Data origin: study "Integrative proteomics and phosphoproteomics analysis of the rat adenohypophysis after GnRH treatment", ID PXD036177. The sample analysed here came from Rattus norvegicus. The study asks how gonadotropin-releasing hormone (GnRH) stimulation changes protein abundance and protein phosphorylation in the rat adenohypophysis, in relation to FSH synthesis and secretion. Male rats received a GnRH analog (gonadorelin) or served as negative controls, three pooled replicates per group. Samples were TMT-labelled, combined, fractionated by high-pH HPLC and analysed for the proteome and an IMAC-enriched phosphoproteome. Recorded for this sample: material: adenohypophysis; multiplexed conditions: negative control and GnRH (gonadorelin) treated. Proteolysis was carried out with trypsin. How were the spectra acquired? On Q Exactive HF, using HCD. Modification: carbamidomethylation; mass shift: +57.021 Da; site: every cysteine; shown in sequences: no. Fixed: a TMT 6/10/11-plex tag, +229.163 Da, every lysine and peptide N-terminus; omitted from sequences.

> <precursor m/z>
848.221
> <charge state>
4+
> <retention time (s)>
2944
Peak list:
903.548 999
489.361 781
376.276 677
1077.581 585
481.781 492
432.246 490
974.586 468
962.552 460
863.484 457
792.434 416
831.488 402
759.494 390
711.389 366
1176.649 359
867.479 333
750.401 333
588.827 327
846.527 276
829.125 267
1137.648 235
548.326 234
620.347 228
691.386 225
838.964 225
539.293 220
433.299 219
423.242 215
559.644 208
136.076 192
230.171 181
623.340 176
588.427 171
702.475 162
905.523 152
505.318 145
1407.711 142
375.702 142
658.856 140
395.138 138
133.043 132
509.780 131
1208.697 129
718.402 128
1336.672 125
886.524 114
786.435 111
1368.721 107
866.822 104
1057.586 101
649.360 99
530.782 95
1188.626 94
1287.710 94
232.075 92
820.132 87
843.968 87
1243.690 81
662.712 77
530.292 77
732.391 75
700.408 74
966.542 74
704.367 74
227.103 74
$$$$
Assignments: 376.276 [y1], 505.318 [y2], 620.347 [y3], 691.386 [y4], 792.434 [y5], 905.523 [y6], 509.780 [b7²⁺], 838.964 [b10²⁺], 559.644 [b10³⁺], 662.712 [b13³⁺], 700.408 [b14³⁺], 786.435 [b16³⁺], 829.125 [b17³⁺], 866.822 [b18³⁺], 843.968 [precursor-NH3⁴⁺], 230.171 [intact tag]
Proposed sequence: SSRPVFDWKDPLVLEEQLTADEK
Confidence: secure
Modifications: only the fixed ones; Chemical formula: C145[13C]12H248N33[15N]3O46; Bonds covered: 11 of 22; Protein: Glutaryl-CoA dehydrogenase, mitochondrial (Gcdh, A6IY64); Precursor neutral mass: 3388.855 Da; Order not shown by the fragments: S1-D7, W8-D10, P11-V13
Probably mixed in: SFANTLVDVCAYAGSGNVLK (3+), giving 489.361 [y2], 588.427 [y3], 702.475 [y4], 750.401 [b5], 759.494 [y5], 846.527 [y6], 863.484 [b6], 903.548 [y7], 962.552 [b7], 974.586 [y8], 1077.581 [b8], 1137.648 [y9], 1176.649 [b9], 1336.672 [b10], 1368.721 [y11], 1407.711 [b11]